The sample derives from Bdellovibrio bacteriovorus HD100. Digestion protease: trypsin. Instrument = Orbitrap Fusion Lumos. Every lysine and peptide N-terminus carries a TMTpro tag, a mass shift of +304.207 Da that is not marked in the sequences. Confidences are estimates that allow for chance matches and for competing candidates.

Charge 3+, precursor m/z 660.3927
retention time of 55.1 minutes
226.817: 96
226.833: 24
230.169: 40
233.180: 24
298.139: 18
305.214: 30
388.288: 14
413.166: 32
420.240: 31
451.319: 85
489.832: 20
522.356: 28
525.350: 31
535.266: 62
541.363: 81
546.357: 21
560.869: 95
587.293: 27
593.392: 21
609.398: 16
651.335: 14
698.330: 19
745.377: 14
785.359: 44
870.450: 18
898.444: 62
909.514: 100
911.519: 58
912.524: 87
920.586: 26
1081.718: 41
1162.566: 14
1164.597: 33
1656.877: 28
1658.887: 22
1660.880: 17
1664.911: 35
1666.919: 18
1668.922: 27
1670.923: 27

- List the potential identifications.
    DDYSLPTKK | 0.99

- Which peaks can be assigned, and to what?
  y1 451.319; y4 1081.718; y4²⁺ 541.363; b1 420.240; b2 535.266; b3 698.330; b4 785.359; b5 898.444; a5 870.450; whole tag 305.214

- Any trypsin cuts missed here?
  Missed after K8; count 1.

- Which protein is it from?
  Universal stress protein (Bd3193, Q6MIG5), residues 151 to 159.